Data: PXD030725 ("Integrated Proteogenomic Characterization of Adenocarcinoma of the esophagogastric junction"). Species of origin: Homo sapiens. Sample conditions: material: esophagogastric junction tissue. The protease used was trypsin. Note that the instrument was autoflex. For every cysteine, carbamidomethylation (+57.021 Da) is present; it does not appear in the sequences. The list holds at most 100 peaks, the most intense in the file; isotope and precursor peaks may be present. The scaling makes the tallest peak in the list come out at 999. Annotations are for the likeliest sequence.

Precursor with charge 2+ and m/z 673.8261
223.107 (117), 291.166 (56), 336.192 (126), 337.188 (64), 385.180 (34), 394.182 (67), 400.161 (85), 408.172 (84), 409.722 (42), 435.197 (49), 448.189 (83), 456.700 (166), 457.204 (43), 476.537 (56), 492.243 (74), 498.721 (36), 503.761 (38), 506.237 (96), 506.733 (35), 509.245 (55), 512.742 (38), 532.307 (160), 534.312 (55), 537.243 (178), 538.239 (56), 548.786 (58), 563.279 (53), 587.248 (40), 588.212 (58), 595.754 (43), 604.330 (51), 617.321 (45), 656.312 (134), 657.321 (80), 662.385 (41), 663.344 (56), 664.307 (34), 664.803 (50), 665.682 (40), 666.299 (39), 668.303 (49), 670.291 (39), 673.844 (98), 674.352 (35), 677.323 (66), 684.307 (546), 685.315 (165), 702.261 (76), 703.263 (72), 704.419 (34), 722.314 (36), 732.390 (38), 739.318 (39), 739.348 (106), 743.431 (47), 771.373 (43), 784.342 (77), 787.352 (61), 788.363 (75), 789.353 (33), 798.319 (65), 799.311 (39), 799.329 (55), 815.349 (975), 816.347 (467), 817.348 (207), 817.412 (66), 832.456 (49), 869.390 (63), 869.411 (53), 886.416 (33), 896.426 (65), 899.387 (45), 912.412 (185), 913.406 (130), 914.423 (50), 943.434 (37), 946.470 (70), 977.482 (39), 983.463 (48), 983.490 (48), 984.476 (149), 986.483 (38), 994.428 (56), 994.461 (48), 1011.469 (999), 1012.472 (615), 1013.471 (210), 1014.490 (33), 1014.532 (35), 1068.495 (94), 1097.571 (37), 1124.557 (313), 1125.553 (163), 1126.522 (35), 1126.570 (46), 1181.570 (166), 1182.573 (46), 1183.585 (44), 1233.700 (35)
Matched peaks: 223.107 y2, 336.192 y3, 408.172 b7^2, 448.189 b8-17^2, 456.700 b8^2, 457.204 b8^2 isotope, 506.237 b9^2, 509.245 a5, 532.307 y5, 537.243 b5, 656.312 a6, 657.321 a6 isotope, 663.344 y6, 666.299 b6-18, 684.307 b6, 685.315 b6 isotope, 787.352 a7, 798.319 b7-17, 799.329 b7-17 isotope, 815.349 b7, 816.347 b7 isotope, 817.348 b7 2nd isotope, 912.412 b8, 994.461 b9-17, 1011.469 b9, 1012.472 b9 isotope, 1013.471 b9 2nd isotope, 1124.557 b10, 1125.553 b10 isotope, 1181.570 b11, 1182.573 b11 isotope, 1183.585 b11 2nd isotope
Top candidate: LNDGHFMPVLGF
Estimated probability: 0.99
Mods: none | Precursor mass error: -8.3 ppm | Backbone bonds with an ion: 7 of 11 | Measured neutral mass: 1345.638 Da